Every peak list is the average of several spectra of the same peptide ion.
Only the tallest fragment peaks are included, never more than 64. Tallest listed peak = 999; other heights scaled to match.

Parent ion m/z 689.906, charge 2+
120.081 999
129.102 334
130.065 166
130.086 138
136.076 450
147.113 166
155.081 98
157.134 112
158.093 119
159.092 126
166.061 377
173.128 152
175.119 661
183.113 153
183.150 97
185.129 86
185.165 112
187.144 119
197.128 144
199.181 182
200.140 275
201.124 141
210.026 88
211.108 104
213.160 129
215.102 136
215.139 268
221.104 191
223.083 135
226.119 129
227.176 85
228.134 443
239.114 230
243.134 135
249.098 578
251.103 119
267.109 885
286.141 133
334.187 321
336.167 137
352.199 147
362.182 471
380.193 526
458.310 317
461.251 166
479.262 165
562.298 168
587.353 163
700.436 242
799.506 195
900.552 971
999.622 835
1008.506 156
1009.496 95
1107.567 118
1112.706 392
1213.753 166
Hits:
#1 [Formyl]-HTLVTVLEGLLR | confident, 99%
Monoisotopic mass: 1377.7980 Da | Bond coverage: 9 of 11 | Taxon: Escherichia coli
Labelled peaks:
120.081 999 unassigned
129.102 334 unassigned
130.065 166 unassigned
130.086 138 unassigned
136.076 450 unassigned
147.113 166 unassigned
155.081 98 unassigned
157.134 112 unassigned
158.093 119 y1-NH3
159.092 126 unassigned
166.061 377 b1
173.128 152 internal VT-CO
175.119 661 y1
183.113 153 internal VT-H2O
183.150 97 unassigned
185.129 86 unassigned
185.165 112 internal LV-CO
187.144 119 internal TL-CO
197.128 144 internal TL-H2O
199.181 182 internal LL-CO
200.140 275 unassigned
201.124 141 internal VT
210.026 88 unassigned
211.108 104 unassigned
213.160 129 internal LV
215.102 136 unassigned
215.139 268 internal TL
221.104 191 unassigned
223.083 135 unassigned
226.119 129 unassigned
227.176 85 internal LL
228.134 443 unassigned
239.114 230 a2
243.134 135 internal LE
249.098 578 b2-H2O
251.103 119 unassigned
267.109 885 b2
286.141 133 unassigned
334.187 321 unassigned
336.167 137 unassigned
352.199 147 a3
362.182 471 b3-H2O
380.193 526 b3
458.310 317 y4
461.251 166 unassigned
479.262 165 b4
562.298 168 b5-H2O
587.353 163 y5
700.436 242 y6
799.506 195 y7
900.552 971 y8
999.622 835 y9
1008.506 156 unassigned
1009.496 95 unassigned
1107.567 118 unassigned
1112.706 392 y10
1213.753 166 y11

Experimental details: The sample was taken from Escherichia coli. The peptide ions were fragmented by HCD.